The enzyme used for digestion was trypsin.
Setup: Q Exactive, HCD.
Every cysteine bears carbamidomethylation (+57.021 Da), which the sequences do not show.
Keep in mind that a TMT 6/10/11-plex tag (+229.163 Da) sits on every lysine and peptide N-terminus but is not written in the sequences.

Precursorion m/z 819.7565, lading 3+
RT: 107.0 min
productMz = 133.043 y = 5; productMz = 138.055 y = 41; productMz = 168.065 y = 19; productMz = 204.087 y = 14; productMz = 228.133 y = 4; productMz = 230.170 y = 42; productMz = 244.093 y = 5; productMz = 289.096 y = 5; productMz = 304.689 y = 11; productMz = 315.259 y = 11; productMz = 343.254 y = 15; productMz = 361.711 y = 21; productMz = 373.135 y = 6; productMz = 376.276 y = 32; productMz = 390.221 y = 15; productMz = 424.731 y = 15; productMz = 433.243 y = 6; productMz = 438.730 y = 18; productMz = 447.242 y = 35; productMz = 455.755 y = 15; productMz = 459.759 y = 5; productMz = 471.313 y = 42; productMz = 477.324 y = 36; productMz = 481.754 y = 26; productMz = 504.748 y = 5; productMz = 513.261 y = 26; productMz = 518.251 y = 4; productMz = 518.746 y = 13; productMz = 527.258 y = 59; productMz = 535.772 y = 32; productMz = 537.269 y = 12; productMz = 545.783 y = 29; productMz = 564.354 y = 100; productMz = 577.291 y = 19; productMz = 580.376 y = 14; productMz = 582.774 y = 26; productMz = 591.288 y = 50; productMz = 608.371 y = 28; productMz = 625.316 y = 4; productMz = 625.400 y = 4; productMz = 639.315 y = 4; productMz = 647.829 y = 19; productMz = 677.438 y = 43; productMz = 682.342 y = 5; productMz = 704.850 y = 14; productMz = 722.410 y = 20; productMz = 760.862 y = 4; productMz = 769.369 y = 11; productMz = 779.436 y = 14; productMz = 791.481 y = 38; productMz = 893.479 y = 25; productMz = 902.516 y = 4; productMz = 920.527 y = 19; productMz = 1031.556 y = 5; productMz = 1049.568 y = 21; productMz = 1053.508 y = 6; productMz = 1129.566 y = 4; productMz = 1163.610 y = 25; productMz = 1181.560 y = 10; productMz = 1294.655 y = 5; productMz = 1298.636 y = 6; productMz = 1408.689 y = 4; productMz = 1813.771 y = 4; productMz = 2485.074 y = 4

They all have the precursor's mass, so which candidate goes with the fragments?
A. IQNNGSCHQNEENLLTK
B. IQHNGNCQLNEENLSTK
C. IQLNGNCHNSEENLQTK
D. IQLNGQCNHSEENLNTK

(B)
Counting the matched b and y ions gives 4 for A, 27 for B, 4 for C and 7 for D.

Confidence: 0.99
Assigned peaks:
Imm-C(cam)	133.043
int(LN)	228.133
tag ion	230.170
int(NE)	244.093
int(CQ)	289.096
b3++	304.689
a1	315.259
b1	343.254
b4++	361.711
int(NEE)	373.135
y1	376.276
b5++	390.221
b6-NH3++	438.730
b6++	447.242
b2	471.313
y2	477.324
b7-H2O++	518.251
b7-NH3++	518.746
b7++	527.258
y3	564.354
a3	580.376
b8-NH3++	582.774
b8++	591.288
b3	608.371
b9-NH3++	639.315
b9++	647.829
y4	677.438
b10++	704.850
b4	722.410
b11-NH3++	760.862
b11++	769.369
b5	779.436
y5	791.481
b6	893.479
y6-H2O	902.516
y6	920.527
y7-H2O	1031.556
y7	1049.568
b7	1053.508
y8	1163.610
b8	1181.560
b9	1294.655
b10	1408.689